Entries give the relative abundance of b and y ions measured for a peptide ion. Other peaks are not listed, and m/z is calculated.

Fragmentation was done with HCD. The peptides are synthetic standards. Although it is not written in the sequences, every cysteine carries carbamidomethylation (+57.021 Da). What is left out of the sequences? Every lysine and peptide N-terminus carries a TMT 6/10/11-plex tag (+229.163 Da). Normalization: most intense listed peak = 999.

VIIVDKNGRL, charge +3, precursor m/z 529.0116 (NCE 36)
288.2030 571 y2
329.2386 285 b1
408.7663 999 y5^2+
442.3227 428 b2
555.4067 285 b3
563.8837 143 b6^2+
572.3560 285 y8^2+
628.8980 428 y9^2+
649.4158 143 b8^2+
769.5021 428 b5

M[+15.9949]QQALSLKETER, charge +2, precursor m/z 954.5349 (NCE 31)
175.1190 999 y1
304.1616 117 y2
377.2056 506 b1
405.2092 623 y3
502.8005 52 y6^2+
505.2642 195 b2
534.2518 234 y4
633.3228 246 b3
702.4064 78 y10^2+
704.3599 208 b4
766.4357 350 y11^2+
817.4440 195 b5
867.4791 260 b11^2+
891.5097 428 y5
1004.5938 285 y6
1017.5601 91 b7
1091.6259 726 y7
1204.7098 506 y8
1275.7469 571 y9
1374.8179 65 b8
1403.8055 363 y10
1503.8605 130 b9
1531.8641 506 y11
1733.9508 221 b11

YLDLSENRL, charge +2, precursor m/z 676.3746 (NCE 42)
132.1019 20 y1
288.2030 70 y2
393.2336 509 b1
402.2459 370 y3
506.3176 180 b2
531.2885 30 y4
610.8273 30 b8^2+
618.3206 450 y5
621.3445 999 b3
731.4046 390 y6
734.4286 180 b4
821.4606 150 b5
846.4316 110 y7
950.5032 80 b6
959.5156 60 y8
1064.5461 60 b7

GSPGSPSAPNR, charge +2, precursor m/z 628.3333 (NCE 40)
175.1190 791 y1
287.1917 458 b1
289.1619 31 y2
321.1719 10 y6^2+
374.2237 999 b2
386.2146 323 y3
441.7250 42 y9^2+
457.2518 156 y4
485.2411 21 y10^2+
528.2979 177 b4
544.2838 42 y5
615.3300 843 b5
641.3365 395 y6
728.3686 62 y7
785.3900 125 y8
799.4147 395 b7
870.4518 583 b8
882.4428 739 y9
969.4749 135 y10
1081.5476 156 b10

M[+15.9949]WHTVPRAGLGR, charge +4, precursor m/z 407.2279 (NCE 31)
175.1190 70 y1
232.1404 50 y2
350.6756 30 b3^2+
355.2088 180 y10^3+
363.7221 370 y7^2+
377.2056 80 b1
401.1994 30 b4^2+
402.2459 70 y4
413.2563 290 y8^2+
417.2353 10 y11^3+
463.7802 999 y9^2+
473.2831 120 y5
484.5975 10 b11^3+
532.3096 160 y10^2+
563.2849 40 b2
625.3492 30 y11^2+
726.4370 20 y7

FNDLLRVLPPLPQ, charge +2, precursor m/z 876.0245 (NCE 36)
147.0764 190 y1
244.1292 999 y2
357.2133 10 y3
377.2386 80 b1
454.2660 20 y4
491.2816 30 b2
494.7925 140 b6^2+
544.3267 60 b7^2+
551.3188 380 y5
600.8687 130 b8^2+
606.3085 260 b3
649.3951 220 b9^2+
697.9215 260 b10^2+
719.3926 70 b4
754.4636 210 b11^2+
802.9899 20 b12^2+
832.4766 40 b5
919.5724 10 y8
988.5778 50 b6
1032.6564 20 y9
1087.6461 40 b7
1145.7405 100 y10
1200.7302 120 b8
1260.7675 20 y11
1374.8103 30 y12
1507.9198 80 b11

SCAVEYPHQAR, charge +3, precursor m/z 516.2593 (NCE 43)
175.1190 470 y1
246.1561 80 y2
256.1404 290 y4^2+
304.6668 160 y5^2+
317.2022 110 b1
374.2146 280 y3
477.2329 500 b2
511.2736 410 y4
548.2700 999 b3
608.3263 819 y5
647.3384 519 b4
771.3896 160 y6
776.3810 519 b5
900.4323 110 y7